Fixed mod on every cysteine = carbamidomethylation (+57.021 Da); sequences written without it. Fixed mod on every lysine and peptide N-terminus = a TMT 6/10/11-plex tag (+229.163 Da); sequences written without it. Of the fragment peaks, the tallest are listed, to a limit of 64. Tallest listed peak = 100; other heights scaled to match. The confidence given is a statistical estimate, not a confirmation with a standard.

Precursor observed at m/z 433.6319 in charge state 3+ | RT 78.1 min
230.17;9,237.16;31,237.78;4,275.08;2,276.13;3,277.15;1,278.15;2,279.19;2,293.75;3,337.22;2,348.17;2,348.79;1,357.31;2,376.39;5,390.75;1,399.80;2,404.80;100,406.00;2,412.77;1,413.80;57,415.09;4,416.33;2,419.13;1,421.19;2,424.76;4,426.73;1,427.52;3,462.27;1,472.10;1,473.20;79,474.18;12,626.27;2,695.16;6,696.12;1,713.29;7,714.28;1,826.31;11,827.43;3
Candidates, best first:
1. LIGISLPK	98%
Chemical formula: C56[13C]8H113N11[15N]2O14
Monoisotopic mass: 1297.8739 Da
Error: -0.0 ppm
Explained intensity: 83%
Backbone bonds with an ion: 3 of 7
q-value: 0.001
From protein: Receptor-type tyrosine-protein phosphatase eta (Ptprj, Q64455)
Organism: Mus musculus
Assignments: 237.16 -> y2(2+) | 293.75 -> y3(2+) | 348.17 -> b5-18(2+) | 357.31 -> b5(2+) | 404.80 -> b6-18(2+) | 413.80 -> b6(2+) | 427.52 -> precursor-18(3+) | 473.20 -> y2 | 474.18 -> y2 M+1 | 626.27 -> b4 | 713.29 -> b5 | 714.28 -> b5 M+1 | 826.31 -> b6 or y6-17

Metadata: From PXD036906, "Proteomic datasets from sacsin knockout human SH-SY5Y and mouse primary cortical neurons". Sampled organism(s): Mus musculus. Protein digestion was performed with trypsin. Ions fragmented via CID. Fragment tolerance: 0.5 m/z.